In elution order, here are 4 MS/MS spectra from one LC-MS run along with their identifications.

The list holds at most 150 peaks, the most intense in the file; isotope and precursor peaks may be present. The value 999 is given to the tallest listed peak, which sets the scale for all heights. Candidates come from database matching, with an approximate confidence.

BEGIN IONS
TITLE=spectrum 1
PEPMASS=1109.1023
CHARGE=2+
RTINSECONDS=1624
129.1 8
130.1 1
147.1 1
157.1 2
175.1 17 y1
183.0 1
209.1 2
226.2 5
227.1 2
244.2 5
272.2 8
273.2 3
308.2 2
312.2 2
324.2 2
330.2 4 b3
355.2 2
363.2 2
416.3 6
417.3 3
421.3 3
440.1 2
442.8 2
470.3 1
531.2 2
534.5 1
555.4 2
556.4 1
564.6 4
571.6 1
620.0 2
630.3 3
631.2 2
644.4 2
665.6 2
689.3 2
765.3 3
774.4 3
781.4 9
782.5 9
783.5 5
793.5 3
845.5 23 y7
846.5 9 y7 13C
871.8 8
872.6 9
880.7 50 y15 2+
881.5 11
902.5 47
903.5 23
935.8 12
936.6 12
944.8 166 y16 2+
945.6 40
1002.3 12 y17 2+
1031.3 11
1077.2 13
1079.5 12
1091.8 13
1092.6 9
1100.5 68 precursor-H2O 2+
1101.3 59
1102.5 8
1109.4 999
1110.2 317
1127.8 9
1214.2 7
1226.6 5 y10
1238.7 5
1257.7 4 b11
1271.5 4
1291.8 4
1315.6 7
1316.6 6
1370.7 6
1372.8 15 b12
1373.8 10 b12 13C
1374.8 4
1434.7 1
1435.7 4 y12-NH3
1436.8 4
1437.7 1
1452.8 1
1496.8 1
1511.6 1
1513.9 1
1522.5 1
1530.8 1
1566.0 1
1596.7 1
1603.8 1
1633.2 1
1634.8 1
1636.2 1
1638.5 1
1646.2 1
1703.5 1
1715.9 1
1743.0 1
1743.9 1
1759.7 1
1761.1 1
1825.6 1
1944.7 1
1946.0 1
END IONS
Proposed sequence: LTDKPPLLIHEDNSARIER
P(correct): 99%
Lower-ranked matches: none in contention
Elemental formula: C96H161N29O31; Mass error: -0.6 ppm; Bonds covered: 7 of 18; Protein match: Protein Shroom2 (Shroom2, A2ALU4); Residues: 1051-1069

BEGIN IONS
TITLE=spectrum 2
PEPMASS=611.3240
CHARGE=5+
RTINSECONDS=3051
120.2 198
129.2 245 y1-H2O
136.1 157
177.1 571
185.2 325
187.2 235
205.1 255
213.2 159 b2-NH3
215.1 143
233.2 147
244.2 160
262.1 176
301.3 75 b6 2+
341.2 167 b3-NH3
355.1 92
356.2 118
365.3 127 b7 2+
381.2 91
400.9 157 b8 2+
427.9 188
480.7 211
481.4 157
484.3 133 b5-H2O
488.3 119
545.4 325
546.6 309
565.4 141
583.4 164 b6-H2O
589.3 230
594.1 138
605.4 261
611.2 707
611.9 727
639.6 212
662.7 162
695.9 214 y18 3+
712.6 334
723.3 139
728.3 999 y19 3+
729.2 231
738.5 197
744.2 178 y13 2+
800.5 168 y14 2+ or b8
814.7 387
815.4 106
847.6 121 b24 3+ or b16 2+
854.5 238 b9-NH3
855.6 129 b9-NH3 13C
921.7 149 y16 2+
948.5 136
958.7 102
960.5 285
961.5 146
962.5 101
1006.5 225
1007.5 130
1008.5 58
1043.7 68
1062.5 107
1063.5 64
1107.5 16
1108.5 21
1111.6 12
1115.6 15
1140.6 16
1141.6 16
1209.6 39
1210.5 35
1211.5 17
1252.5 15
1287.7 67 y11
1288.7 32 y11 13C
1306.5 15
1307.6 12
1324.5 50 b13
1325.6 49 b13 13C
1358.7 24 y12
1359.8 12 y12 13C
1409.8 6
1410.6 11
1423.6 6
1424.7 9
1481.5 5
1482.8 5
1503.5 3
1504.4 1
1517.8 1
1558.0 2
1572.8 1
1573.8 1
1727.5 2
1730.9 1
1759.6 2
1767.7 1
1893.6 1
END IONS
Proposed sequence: QTQGSVQAAPGWIELKAPNLHEALHQTK
P(correct): 90%
Lower-ranked matches: none in contention
Elemental formula: C135H214N40O41; Mass error: -1.8 ppm; Bonds covered: 10 of 27; Protein match: Methylcytosine dioxygenase TET2 (Tet2, Q4JK59); Residues: 513-540

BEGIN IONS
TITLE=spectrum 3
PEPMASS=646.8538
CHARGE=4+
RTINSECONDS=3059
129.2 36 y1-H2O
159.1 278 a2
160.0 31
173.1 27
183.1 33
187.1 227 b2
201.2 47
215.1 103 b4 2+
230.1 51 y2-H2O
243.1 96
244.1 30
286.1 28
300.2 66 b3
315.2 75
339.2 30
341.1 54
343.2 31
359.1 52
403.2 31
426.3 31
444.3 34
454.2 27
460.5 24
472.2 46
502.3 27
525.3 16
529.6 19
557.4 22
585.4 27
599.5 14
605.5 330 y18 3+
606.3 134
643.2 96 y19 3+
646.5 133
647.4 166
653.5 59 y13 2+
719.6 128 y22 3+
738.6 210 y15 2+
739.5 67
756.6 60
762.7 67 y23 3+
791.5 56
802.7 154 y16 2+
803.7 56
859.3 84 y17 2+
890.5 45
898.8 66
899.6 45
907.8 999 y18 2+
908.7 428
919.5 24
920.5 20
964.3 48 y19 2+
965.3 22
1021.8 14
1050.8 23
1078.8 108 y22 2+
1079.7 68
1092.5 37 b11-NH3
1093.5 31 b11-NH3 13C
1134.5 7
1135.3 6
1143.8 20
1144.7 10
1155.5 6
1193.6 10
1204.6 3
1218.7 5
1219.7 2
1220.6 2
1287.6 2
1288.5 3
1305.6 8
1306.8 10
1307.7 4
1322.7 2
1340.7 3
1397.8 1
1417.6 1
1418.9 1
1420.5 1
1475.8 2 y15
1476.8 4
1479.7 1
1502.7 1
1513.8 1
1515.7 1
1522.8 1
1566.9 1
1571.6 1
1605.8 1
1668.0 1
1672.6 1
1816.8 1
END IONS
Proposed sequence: SVLEGGDIPLQGLSGLKRPSSSASTK
P(correct): 90%
Lower-ranked matches: none in contention
Elemental formula: C110H190N32O39; Mass error: -0.3 ppm; Bonds covered: 9 of 25; Protein match: Sorbin and SH3 domain-containing protein 1 (Sorbs1, Q62417); Residues: 451-476

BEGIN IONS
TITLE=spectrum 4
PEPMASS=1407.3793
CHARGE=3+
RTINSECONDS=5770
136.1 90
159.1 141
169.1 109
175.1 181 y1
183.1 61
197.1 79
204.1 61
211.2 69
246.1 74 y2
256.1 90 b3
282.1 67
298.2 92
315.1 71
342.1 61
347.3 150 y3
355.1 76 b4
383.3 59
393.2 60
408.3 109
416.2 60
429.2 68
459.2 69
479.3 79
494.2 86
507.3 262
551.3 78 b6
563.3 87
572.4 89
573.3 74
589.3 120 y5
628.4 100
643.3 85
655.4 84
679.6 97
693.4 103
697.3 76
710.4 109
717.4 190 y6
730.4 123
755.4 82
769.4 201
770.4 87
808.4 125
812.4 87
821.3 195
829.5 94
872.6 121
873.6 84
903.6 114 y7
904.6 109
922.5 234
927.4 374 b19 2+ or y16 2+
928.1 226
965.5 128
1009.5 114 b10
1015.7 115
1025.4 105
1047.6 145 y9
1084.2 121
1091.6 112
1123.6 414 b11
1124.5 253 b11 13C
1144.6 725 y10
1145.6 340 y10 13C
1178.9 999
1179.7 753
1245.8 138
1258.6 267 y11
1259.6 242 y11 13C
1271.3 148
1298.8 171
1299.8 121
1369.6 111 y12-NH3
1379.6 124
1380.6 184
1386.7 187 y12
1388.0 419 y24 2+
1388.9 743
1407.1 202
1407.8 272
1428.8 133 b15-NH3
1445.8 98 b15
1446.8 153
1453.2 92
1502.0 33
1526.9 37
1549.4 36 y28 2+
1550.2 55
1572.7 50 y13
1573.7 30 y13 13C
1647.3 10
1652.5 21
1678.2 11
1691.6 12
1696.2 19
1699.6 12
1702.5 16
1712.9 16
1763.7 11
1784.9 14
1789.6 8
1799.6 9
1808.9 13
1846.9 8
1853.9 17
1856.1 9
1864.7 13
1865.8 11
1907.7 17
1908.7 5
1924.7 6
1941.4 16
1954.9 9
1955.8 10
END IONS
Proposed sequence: SAPVPVTTQQNPPGAPPNVVWQTPLAWQNPSGWQNQTAR
P(correct): 99%
Lower-ranked matches: none in contention
Elemental formula: C189H283N55O56; Mass error: +4.1 ppm; Bonds covered: 17 of 38; Protein match: Melanoma-associated antigen D1 (Maged1, Q9QYH6); Residues: 272-310

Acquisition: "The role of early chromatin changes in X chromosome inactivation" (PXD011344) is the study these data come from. organism=Mus musculus. Sample conditions: strain: TX1072 female embryonic stem cell line or derived clone; material: embryonic stem cell nuclear extract; extract: anti-FLAG immunoprecipitation, on-bead digest. The protease here was trypsin. Acquired on Orbitrap Fusion with HCD. Fragment tolerance: 0.5 m/z.